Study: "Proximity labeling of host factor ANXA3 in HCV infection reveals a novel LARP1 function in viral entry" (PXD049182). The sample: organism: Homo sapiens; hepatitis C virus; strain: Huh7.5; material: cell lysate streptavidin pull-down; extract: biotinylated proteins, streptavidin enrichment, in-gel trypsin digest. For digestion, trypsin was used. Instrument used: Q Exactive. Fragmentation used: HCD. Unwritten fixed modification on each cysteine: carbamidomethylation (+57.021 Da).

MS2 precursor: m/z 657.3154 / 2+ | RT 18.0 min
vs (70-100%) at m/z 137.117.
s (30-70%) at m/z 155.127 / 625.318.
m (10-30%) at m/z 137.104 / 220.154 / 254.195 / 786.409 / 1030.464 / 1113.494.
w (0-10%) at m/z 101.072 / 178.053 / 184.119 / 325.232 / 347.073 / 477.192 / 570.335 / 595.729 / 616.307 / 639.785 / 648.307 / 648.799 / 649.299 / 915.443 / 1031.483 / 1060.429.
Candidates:
1) K(+8.01)M(+15.99)DETDASSAVK(+8.01) (99%)
Error: +0.8 ppm; Explained intensity: 79%; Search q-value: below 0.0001; Protein: TAR DNA-binding protein 43 (TARDBP, Q13148); Measured neutral mass: 1312.616 Da; Residues whose order the peaks leave open: K1-M2, T5-D6, A7-S9
Marked peaks:
y1-H2O: 137.117
precursor-CH4SO^2+: 625.318
y1: 155.127
y2: 254.195
y10: 1030.464
b2-CH4SO: 220.154
y8: 786.409
y9: 915.443
y6: 570.335
b10: 1060.429
precursor-NH3^2+ isotope: 649.299
precursor-H2O^2+: 648.307
precursor-NH3^2+: 648.799
y3: 325.232